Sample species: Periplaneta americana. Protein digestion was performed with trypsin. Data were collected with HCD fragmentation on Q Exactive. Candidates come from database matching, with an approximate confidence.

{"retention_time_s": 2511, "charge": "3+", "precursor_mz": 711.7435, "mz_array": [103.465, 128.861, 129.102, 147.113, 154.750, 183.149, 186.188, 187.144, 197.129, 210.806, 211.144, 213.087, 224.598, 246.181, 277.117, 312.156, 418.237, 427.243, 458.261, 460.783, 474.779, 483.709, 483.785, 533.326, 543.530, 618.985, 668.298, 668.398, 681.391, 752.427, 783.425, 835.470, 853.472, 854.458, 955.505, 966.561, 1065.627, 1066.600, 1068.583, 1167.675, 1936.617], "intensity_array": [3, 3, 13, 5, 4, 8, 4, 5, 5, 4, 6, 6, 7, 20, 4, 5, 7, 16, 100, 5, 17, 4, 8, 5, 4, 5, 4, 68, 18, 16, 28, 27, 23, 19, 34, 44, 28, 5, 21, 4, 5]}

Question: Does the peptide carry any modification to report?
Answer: None to report.

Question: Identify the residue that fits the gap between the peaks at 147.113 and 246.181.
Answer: The interval measures 99.068 and matches valine (V), residue mass 99.068.

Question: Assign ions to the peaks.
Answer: 129.10 is y1-H2O+, 147.11 is y1+, 183.15 is PL-CO internal, 211.14 is PL internal, 213.09 is DP internal, 246.18 is y2+, 312.16 is PDV internal, 418.24 is b8-H2O++, 427.24 is b8++, 458.26 is y4+, 474.78 is b9-H2O++, 483.79 is b9++, 533.33 is b10++, 668.40 is y6+, 681.39 is b6+, 752.43 is b7+, 783.43 is y7+, 835.47 is b8-H2O+, 853.47 is b8+, 854.46 is y8+, 955.51 is y9+, 966.56 is b9+, 1065.63 is b10+, 1068.58 is y10+, 1167.68 is y11+

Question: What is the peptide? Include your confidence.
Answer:
1) KNEPLVATLVLTADPIPDVK - very high, 99%

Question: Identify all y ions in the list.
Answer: y1, y2, y4, y6, y7, y8, y9, y10 and y11.

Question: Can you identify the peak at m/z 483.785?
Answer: The peak at m/z 483.785 belongs to b9++, i.e. the first 9 residues (KNEPLVATL), charge 2+.